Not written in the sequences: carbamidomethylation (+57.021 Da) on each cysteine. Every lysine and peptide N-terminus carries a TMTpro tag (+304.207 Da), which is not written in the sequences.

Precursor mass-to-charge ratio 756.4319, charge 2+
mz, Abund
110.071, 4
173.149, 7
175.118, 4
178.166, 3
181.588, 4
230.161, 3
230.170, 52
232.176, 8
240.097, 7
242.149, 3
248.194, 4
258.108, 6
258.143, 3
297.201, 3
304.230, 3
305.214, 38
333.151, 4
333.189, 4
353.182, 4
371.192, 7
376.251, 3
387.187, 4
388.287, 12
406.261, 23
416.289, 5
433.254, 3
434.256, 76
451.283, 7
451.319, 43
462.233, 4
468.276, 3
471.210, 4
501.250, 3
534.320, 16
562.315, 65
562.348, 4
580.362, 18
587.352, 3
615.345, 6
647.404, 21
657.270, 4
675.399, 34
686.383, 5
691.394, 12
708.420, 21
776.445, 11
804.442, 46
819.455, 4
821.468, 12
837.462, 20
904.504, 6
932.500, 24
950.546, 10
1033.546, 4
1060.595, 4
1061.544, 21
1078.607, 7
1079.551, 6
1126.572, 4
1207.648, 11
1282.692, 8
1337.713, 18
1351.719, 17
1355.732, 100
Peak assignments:
- 240.097: internal-EQ-H2O
- 242.149: internal-QL
- 258.108: internal-EQ
- 305.214: tag ion
- 353.182: internal-QLE-H2O
- 371.192: internal-QLE
- 406.261: a1
- 434.256: b1
- 451.319: y1
- 534.320: a2
- 562.315: b2
- 562.348: y2-H2O
- 580.362: y2
- 647.404: a3
- 675.399: b3
- 691.394: y3-NH3
- 708.420: y3
- 776.445: a4
- 804.442: b4
- 819.455: y4-H2O
- 837.462: y4
- 904.504: a5
- 932.500: b5
- 950.546: y5
- 1033.546: a6
- 1060.595: y6-H2O
- 1061.544: b6
- 1078.607: y6
Interpretation: EQLEQEK
Est. probability: 99%
Alternatives: nothing close
Chemical formula: C53[13C]14H112N12[15N]4O22 | Calculated monoisotopic mass: 1510.8488 Da | Explained intensity: 61% | Cleavages seen: 6 of 6 | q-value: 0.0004 | From protein: Eukaryotic translation initiation factor 4 gamma 2 (Eif4g2, Q62448) | Location: 799-805 | Protein's organism: Mus musculus | Neutral mass: 1510.849 Da | Order not fixed by the main ion series: none

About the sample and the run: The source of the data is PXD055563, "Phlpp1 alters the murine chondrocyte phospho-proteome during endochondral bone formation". organism=Mus musculus. Digested with trypsin. Data acquired on Orbitrap Fusion Lumos.